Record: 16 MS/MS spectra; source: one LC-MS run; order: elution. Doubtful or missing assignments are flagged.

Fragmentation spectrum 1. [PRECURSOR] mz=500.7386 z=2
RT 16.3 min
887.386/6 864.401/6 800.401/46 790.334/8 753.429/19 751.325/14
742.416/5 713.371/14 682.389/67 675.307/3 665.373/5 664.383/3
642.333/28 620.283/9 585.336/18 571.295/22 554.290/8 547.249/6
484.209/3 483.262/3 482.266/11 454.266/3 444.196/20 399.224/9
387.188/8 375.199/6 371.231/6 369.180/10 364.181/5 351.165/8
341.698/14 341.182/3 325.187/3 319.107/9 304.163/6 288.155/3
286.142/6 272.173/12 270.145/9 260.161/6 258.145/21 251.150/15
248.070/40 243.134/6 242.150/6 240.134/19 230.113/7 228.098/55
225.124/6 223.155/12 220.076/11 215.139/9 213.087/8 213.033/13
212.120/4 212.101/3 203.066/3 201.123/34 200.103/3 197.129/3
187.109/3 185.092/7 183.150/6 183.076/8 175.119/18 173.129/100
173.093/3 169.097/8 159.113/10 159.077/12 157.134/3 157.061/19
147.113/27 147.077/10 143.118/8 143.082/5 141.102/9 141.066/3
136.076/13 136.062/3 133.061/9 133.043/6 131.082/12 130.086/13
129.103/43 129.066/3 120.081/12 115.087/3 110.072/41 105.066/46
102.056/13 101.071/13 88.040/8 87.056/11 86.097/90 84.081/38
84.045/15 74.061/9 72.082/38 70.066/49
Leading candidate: LPDQGGEER
Reliability: 0.75
Fragment annotation: 70.066 is imm. P, 84.045 is imm. E-H2O, 86.097 is imm. L/I, 88.040 is imm. D, 101.071 is imm. Q, 102.056 is imm. E, 175.119 is y(1), 183.150 is a(2), 304.163 is y(2), 444.196 is y(8)++, 547.249 is y(5), 675.307 is y(6), 790.334 is y(7), 887.386 is y(8)

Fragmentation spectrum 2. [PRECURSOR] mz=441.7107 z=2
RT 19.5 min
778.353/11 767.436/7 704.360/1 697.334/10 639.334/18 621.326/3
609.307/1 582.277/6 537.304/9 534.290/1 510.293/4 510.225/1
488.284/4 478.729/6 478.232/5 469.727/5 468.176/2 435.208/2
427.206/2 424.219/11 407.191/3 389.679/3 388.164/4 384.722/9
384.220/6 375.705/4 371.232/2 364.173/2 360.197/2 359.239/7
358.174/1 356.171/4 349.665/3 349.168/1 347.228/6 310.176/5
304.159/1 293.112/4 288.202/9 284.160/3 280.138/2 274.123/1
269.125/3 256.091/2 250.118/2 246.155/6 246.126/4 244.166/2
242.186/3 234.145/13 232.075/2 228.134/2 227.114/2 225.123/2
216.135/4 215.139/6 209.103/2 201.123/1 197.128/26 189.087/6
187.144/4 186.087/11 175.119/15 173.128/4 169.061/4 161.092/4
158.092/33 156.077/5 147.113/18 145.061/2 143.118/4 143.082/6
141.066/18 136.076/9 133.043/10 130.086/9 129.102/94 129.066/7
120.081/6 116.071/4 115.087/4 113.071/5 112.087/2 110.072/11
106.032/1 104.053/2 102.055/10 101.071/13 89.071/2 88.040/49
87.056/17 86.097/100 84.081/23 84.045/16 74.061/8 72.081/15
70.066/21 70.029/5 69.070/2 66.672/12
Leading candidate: not identified
Some peaks fit a peptide that may have been co-isolated: LKEYLSK [z=2] - 147.113 is y(1), 234.145 is y(2), 242.186 is b(2), 347.228 is y(3), 371.232 is b(3), 510.293 is y(4), 534.290 is b(4), 639.334 is y(5)

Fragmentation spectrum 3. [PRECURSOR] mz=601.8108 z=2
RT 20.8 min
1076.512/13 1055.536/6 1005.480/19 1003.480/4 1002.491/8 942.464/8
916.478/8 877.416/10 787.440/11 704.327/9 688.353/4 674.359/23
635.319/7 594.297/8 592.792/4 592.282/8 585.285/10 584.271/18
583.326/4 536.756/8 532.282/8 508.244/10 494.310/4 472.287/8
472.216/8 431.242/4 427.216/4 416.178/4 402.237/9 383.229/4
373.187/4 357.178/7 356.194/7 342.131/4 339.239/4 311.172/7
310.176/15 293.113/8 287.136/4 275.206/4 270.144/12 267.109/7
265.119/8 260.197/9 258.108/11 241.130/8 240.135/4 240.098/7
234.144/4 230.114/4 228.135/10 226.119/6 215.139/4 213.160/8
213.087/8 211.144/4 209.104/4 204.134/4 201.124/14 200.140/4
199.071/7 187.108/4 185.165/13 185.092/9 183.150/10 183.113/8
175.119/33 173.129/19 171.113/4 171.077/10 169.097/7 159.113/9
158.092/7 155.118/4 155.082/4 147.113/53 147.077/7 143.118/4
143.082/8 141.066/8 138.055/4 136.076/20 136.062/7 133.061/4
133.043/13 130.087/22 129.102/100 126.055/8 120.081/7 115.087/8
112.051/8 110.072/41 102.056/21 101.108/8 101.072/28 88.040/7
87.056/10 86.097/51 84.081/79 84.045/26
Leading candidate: GTQELAATQQR
Reliability: 0.65
Fragment annotation: 84.045 is imm. E-H2O, 86.097 is imm. L/I, 101.072 is imm. Q, 102.056 is imm. E, 141.066 is b(2)-H2O, 158.092 is y(1)-NH3, 175.119 is y(1), 287.136 is b(3), 416.178 is b(4), 431.242 is y(3), 532.282 is y(4), 674.359 is y(6), 787.440 is y(7), 916.478 is y(8)

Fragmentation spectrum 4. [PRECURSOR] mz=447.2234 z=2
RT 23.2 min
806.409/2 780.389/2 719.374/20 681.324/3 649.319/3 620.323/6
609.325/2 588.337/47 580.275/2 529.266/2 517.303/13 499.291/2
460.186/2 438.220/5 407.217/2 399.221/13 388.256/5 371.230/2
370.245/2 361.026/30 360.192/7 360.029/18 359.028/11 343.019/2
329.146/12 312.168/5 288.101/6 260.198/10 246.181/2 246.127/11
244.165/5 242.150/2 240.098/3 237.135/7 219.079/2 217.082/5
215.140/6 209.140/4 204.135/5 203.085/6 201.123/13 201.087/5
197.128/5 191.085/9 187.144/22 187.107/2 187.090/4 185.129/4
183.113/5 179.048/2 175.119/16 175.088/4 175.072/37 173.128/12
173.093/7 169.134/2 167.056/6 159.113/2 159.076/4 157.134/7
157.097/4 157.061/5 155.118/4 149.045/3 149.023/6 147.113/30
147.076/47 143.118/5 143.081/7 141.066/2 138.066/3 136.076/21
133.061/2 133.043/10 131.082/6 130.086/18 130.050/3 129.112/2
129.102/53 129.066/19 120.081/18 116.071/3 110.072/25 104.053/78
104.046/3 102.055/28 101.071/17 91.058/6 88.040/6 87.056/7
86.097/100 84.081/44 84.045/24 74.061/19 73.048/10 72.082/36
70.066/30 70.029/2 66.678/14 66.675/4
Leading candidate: unassigned

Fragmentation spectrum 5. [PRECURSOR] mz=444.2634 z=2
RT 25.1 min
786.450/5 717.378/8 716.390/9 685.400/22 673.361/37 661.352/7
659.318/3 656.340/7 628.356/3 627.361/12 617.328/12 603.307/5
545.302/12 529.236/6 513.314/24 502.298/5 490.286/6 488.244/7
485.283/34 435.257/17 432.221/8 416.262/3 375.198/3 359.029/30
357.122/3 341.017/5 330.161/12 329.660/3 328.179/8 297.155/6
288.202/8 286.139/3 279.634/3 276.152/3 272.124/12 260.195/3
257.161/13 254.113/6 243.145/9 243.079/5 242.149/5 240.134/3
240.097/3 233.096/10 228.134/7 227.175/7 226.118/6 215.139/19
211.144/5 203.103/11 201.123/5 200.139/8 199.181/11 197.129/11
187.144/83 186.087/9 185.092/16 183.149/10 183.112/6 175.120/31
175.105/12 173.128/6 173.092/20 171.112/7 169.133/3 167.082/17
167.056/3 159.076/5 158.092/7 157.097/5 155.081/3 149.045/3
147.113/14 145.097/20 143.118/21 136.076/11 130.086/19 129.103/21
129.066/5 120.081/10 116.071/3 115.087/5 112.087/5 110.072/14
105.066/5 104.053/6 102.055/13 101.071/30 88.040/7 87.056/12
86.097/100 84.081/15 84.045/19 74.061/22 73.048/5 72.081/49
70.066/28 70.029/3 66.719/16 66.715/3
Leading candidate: unidentified

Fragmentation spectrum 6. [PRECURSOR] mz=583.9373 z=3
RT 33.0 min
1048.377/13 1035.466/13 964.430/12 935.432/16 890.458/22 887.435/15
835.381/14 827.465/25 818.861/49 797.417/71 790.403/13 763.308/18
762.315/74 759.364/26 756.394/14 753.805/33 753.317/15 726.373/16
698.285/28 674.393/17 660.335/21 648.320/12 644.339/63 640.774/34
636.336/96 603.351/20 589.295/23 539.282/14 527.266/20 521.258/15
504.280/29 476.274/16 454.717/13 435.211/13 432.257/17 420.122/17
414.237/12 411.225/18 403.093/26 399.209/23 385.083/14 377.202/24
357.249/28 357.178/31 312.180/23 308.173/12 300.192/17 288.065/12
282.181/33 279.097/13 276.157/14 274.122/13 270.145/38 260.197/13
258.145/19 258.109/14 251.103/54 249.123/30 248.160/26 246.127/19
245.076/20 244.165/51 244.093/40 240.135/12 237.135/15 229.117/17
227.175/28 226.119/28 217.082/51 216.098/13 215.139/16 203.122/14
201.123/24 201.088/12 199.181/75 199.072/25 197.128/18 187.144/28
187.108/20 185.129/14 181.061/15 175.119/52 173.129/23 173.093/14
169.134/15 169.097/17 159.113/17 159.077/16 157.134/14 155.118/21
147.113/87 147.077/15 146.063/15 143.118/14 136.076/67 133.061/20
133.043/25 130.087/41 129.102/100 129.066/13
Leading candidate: ILQDC[+57.0215]RDEEDVTEK
Reliability: 0.99
Fragment annotation: 129.102 is y(1)-H2O, 130.087 is y(1)-NH3, 133.043 is imm. C(cam), 147.113 is y(1), 199.181 is a(2), 227.175 is b(2), 258.145 is y(2)-H2O, 276.157 is y(2), 357.178 is internal LQD, 377.202 is y(3), 476.274 is y(4), 640.774 is y(10)++, 698.285 is y(11)++, 753.317 is y(12)-H2O++, 753.805 is y(12)-NH3++, 762.315 is y(12)++, 818.861 is y(13)++

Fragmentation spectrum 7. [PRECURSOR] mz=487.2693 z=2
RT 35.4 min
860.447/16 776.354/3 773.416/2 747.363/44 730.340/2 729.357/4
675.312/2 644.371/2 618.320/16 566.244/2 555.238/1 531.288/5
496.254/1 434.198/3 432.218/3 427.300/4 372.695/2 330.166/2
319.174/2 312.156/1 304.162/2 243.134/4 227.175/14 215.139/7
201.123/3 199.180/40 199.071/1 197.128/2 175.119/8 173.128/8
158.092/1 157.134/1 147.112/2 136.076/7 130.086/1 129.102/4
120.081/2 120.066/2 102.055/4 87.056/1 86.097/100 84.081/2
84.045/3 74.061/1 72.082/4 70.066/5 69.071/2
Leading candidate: ILESNLER
Reliability: 0.90
Fragment annotation: 84.045 is imm. E-H2O, 86.097 is imm. L/I, 87.056 is imm. N, 102.055 is imm. E, 158.092 is y(1)-NH3, 175.119 is y(1), 199.180 is a(2), 215.139 is internal LE-CO, 227.175 is b(2), 243.134 is internal LE, 304.162 is y(2), 312.156 is internal LES-H2O, 330.166 is internal LES, 531.288 is y(4), 618.320 is y(5), 729.357 is y(6)-H2O, 730.340 is y(6)-NH3, 747.363 is y(6), 860.447 is y(7)

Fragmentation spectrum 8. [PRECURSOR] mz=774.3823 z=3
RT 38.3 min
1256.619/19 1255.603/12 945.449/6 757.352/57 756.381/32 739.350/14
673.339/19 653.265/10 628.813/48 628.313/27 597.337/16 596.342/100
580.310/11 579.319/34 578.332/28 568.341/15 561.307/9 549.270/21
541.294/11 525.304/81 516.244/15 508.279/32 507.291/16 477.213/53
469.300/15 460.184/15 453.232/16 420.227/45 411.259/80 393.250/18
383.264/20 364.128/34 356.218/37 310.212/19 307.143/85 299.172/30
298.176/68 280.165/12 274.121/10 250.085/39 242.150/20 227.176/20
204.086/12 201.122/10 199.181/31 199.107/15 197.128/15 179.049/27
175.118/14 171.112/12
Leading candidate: unknown

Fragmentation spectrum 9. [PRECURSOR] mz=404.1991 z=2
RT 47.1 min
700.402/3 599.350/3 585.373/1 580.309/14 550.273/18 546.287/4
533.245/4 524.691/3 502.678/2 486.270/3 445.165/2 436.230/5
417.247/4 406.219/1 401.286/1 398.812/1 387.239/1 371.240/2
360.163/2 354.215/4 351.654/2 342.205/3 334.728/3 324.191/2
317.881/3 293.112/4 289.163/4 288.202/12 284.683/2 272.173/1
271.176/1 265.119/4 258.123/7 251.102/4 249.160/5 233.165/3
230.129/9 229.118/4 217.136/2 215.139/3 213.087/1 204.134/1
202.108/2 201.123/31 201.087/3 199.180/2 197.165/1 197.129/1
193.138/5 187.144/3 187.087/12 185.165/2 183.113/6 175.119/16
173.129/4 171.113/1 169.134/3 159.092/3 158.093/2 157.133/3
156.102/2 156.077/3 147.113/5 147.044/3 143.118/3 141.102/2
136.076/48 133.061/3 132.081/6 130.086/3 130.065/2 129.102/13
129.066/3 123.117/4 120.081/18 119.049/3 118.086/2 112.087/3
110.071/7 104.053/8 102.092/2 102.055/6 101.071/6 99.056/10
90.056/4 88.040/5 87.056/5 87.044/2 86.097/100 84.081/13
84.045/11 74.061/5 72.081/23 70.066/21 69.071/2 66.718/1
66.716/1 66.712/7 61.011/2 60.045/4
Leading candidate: AWNFGGR
Reliability: 0.65
Fragment annotation: 87.056 is imm. N, 112.087 is imm. R-NH3, 120.081 is imm. F, 158.093 is y(1)-NH3, 159.092 is imm. W, 175.119 is y(1), 230.129 is a(2), 258.123 is b(2), 289.163 is y(3), 360.163 is y(6)-NH3++, 436.230 is y(4), 533.245 is y(5)-NH3, 550.273 is y(5)

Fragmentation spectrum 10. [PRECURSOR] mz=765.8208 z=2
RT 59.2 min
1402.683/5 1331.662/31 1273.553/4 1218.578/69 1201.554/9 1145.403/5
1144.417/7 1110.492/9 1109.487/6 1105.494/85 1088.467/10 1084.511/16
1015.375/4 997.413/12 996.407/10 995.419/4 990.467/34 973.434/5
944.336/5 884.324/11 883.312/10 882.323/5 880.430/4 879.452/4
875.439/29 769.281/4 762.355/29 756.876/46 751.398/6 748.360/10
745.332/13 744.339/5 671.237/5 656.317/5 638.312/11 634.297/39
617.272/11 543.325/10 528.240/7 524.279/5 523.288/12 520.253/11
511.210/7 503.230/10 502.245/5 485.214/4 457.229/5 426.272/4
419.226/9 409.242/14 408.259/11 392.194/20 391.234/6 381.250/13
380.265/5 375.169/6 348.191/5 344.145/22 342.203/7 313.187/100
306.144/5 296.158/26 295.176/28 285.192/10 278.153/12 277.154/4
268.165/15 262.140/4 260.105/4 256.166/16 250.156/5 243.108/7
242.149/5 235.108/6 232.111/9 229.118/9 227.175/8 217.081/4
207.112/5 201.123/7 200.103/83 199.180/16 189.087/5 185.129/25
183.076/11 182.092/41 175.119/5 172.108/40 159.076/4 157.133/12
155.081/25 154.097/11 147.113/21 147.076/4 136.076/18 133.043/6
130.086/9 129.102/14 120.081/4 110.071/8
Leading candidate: unidentified

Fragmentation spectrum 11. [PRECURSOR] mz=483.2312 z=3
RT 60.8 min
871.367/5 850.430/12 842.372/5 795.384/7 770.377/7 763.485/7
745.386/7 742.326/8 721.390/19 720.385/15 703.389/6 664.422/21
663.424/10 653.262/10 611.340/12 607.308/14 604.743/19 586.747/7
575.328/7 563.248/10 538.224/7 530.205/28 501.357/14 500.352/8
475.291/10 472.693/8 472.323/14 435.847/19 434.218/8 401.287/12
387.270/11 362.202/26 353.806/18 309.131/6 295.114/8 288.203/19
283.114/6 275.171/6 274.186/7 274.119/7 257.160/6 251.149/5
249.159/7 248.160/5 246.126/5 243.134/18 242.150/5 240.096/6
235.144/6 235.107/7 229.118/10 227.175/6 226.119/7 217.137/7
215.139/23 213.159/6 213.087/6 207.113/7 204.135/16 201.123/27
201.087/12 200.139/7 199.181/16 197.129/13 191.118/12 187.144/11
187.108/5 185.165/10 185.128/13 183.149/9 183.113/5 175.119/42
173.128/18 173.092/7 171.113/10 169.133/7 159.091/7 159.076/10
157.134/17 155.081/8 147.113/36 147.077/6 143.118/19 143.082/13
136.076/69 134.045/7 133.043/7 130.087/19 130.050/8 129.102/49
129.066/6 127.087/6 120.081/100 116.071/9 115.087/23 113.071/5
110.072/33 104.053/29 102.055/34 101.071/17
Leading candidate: not identified

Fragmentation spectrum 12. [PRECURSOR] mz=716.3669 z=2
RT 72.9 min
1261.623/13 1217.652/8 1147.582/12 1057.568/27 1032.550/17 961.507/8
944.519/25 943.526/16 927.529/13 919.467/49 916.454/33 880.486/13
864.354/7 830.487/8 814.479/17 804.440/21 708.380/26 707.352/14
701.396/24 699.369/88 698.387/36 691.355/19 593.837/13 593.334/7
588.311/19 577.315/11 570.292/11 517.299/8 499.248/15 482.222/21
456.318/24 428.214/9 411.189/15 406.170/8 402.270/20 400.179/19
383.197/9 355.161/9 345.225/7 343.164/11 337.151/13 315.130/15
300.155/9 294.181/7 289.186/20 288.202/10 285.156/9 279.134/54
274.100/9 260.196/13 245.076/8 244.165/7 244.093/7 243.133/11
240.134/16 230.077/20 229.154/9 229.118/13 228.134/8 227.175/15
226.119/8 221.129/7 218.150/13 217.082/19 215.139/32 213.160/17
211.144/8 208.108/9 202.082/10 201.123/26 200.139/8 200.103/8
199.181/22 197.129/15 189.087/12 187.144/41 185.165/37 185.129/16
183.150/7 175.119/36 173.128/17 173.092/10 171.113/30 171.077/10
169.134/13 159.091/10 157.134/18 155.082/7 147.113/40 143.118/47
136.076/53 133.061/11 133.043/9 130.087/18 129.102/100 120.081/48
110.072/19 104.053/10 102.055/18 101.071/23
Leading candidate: LGDNM[+15.9949]APLQSTLR
Reliability: 0.55
Fragment annotation: 101.071 is imm. Q, 104.053 is imm. M, 143.118 is a(2), 171.113 is b(2), 175.119 is y(1), 288.202 is y(2), 400.179 is b(4), 814.479 is y(7), 1032.550 is y(9), 1261.623 is y(11)

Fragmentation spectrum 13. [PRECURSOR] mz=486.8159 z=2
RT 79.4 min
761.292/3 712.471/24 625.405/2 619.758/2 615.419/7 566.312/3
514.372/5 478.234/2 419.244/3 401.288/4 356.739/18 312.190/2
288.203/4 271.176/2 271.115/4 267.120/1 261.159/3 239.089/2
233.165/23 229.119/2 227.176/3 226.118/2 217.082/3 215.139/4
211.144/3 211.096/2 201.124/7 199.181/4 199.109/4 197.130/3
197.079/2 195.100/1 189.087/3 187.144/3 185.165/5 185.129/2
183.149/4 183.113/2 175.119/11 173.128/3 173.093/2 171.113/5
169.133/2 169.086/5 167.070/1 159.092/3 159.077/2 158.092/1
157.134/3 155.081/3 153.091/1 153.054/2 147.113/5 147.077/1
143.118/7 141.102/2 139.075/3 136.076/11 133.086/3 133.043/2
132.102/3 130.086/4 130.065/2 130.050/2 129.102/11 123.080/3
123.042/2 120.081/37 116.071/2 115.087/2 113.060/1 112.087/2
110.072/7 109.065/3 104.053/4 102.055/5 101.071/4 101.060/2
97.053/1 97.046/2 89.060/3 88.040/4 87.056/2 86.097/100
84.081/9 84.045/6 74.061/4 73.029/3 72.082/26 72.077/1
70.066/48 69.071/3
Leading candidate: FIPTLILR
Reliability: 0.90
Fragment annotation: 70.066 is imm. P, 74.061 is imm. T, 86.097 is imm. L/I, 112.087 is imm. R-NH3, 120.081 is imm. F, 158.092 is y(1)-NH3, 171.113 is internal PT-CO, 175.119 is y(1), 183.149 is internal IP-CO, 187.144 is internal TL-CO, 197.130 is internal TL-H2O, 199.109 is internal PT, 199.181 is internal LI-CO, 211.144 is internal IP, 215.139 is internal TL, 227.176 is internal LI, 233.165 is a(2), 261.159 is b(2), 271.176 is y(2)-NH3, 288.203 is y(2), 312.190 is internal IPT, 356.739 is y(6)++, 401.288 is y(3), 514.372 is y(4), 615.419 is y(5), 712.471 is y(6)

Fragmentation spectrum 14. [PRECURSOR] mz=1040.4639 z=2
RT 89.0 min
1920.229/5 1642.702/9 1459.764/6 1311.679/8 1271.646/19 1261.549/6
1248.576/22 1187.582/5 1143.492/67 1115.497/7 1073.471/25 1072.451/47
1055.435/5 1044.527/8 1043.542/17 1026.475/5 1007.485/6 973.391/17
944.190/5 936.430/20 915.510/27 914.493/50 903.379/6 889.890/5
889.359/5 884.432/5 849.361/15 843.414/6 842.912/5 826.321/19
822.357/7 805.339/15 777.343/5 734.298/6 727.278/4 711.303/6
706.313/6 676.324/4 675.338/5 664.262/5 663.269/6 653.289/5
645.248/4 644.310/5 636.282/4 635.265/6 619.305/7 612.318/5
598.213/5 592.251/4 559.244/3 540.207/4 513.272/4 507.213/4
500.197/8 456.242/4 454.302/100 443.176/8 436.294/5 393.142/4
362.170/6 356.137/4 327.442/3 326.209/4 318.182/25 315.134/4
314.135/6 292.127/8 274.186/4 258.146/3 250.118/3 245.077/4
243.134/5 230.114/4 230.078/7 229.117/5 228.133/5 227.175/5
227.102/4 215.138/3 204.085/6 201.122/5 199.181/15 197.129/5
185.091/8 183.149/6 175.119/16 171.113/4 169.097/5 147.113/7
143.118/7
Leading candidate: no peptide assigned

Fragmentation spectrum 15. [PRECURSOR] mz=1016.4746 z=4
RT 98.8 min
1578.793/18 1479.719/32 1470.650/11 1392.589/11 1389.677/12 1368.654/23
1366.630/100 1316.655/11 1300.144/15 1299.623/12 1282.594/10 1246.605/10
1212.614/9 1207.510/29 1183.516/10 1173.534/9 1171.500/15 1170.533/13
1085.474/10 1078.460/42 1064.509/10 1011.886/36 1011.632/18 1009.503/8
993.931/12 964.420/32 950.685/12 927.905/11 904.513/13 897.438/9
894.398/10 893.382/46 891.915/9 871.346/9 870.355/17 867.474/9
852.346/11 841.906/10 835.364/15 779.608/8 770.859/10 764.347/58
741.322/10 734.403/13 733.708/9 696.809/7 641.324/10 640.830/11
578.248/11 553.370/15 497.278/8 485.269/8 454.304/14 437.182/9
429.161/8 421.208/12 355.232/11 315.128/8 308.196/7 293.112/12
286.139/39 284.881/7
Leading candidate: unknown

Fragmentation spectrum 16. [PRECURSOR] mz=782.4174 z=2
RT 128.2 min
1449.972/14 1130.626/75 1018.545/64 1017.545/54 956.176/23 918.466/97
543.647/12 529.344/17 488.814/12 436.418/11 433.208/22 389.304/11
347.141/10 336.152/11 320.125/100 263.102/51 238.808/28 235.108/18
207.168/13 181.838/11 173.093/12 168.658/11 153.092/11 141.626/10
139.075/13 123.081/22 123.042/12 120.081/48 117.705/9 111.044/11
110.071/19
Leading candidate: none found

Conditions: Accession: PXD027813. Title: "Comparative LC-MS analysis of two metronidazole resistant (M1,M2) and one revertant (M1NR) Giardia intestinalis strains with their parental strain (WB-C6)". Sample organism: Giardia lamblia ATCC 50803. Sample conditions: material: trophozoite cells; medium: TYI-S-33; strain: WB-C6; genotype: parental, metronidazole sensitive. The sample was digested using trypsin. Recorded with HCD fragmentation (instrument: Q Exactive Plus).